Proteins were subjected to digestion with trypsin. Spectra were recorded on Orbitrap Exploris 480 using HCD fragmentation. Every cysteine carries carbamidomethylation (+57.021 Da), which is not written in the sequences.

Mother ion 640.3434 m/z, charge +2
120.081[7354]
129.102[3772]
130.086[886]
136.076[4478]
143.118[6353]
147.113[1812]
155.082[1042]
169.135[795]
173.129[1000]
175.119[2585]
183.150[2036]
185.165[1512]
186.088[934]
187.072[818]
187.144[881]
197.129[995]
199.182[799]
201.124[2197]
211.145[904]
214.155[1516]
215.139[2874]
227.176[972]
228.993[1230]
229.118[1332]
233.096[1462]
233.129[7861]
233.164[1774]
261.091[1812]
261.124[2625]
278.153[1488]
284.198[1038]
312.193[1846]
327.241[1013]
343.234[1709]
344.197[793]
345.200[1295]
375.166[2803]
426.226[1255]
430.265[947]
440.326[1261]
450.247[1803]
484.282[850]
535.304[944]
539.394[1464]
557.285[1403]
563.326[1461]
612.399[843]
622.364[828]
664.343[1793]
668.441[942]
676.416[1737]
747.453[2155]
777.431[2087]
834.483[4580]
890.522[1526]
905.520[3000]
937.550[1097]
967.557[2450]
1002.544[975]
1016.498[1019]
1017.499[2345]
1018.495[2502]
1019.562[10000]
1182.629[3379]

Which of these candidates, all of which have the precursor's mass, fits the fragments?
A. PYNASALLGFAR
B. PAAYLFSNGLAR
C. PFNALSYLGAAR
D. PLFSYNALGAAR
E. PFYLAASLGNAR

A; PYNASALLGFAR.

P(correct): 99%
Explained peaks:
- 1019.562: y10
- 233.129: a2
- 120.081: imm(F)
- 834.483: y8
- 136.076: imm(Y)
- 1182.629: y11
- 905.520: y9
- 375.166: b3
- 261.124: b2
- 175.119: y1
- 1018.495: b10-NH3 M+1
- 1017.499: b10-NH3
- 747.453: y7
- 450.247: y4
- 676.416: y6
- 563.326: y5
- 284.198: internal-LLG
- 1002.544: y10-NH3
- 227.176: internal-LL
- 186.088: internal-NA
- 199.182: internal-LL-CO